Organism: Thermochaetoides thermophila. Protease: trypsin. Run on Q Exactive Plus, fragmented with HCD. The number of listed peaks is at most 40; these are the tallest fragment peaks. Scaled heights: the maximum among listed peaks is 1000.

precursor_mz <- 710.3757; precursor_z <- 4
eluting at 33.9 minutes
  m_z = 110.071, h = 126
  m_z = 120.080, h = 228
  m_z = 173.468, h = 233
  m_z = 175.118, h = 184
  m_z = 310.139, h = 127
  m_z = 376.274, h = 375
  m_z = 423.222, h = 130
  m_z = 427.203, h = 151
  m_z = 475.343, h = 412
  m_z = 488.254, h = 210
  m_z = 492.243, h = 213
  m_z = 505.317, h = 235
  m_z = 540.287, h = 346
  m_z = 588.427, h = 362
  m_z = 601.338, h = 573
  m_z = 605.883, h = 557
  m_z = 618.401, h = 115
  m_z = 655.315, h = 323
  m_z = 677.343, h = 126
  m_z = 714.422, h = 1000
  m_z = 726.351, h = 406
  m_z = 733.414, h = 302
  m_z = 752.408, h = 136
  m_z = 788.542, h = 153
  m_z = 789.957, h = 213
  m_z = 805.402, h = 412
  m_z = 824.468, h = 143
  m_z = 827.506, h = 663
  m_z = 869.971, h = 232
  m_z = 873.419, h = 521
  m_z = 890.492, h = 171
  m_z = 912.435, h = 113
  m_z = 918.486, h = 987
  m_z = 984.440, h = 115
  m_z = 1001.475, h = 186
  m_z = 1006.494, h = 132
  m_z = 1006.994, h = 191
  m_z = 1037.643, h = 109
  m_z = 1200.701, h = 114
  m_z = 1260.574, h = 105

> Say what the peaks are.
- imm. H, 110.071
- imm. F, 120.080
- y1, 175.118
- y3, 427.203
- b2, 488.254
- y4, 540.287
- b3, 601.338
- y5, 655.315
- b4, 714.422
- y6, 726.351
- b10++, 733.414
- internal PIYHQI, 752.408
- b11++, 789.957
- b5, 827.506
- b12++, 869.971
- y7, 873.419
- y8, 1001.475
- y16++, 1006.494
- y16++ 13C, 1006.994
- b7, 1037.643
- b8, 1200.701
- y10, 1260.574

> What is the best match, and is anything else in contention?
[+229.1629]-EELLLPIYHQIC[+57.0215]VQFADLHDR (99%)

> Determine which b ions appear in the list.
b2, b3, b4, b5, b7, b8, b10, b11 and b12.

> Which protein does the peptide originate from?
Acetyl-CoA carboxylase-like protein (CTHT_0021690, G0S3L5, Chaetomium thermophilum), residues 2120 to 2140.

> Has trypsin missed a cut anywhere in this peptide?
Zero missed sites.

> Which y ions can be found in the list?
y1, y3, y4, y5, y6, y7, y8, y10 and y16.